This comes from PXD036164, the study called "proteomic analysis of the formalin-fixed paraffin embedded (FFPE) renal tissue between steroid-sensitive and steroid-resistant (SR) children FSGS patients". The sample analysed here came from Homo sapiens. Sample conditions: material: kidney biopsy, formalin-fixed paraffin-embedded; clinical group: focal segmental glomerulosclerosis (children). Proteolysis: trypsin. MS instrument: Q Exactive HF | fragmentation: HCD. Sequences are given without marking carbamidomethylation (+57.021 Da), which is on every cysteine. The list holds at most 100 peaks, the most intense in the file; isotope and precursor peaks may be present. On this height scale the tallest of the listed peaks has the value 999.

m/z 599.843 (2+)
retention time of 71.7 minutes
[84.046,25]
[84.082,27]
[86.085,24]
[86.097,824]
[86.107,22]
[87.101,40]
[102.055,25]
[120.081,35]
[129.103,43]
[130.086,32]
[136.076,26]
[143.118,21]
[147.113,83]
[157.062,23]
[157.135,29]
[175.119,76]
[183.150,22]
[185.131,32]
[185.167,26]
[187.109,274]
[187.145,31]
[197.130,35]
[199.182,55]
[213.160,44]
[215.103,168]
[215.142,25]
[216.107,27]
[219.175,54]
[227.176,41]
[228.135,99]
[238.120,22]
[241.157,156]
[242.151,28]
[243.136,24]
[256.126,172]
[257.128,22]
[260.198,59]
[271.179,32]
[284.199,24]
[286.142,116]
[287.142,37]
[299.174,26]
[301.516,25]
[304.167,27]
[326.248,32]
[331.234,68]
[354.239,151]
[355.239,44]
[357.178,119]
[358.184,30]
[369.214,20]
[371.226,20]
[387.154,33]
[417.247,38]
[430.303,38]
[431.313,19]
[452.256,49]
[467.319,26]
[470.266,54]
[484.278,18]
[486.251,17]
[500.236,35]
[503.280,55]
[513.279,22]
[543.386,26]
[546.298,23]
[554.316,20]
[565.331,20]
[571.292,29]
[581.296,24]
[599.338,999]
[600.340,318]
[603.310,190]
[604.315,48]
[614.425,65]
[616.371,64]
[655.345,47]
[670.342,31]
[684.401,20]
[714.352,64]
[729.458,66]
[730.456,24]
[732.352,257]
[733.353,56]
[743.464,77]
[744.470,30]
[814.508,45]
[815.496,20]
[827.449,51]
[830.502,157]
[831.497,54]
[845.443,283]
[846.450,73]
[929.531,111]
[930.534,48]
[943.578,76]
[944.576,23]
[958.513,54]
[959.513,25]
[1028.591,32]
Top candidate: [Formyl]-LVILEGELER (high, 90%)
Mods: formylation on the N-terminus; Molecular formula: C53H91N13O18; Theoretical neutral mass: 1197.6605 Da; Share of listed intensity explained: 34%; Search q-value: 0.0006
Ion assignments: 86.097 -> imm(L/I), 845.443 -> y7, 732.352 -> y6, 603.310 -> y5, 241.157 -> b2, 354.239 -> b3, 175.119 -> y1, 846.450 -> y7 iso1, 714.352 -> y6-H2O, 733.353 -> y6 iso1, 958.513 -> y8, 604.315 -> y5 iso1, 355.239 -> b3 iso1, 213.160 -> a2, 87.101 -> imm(L/I) iso1, 417.247 -> y3, 326.248 -> a3, 304.167 -> y2, 467.319 -> b4, 959.513 -> y8 iso1, 102.055 -> imm(E), 84.046 -> imm(E-H2O), 546.298 -> y4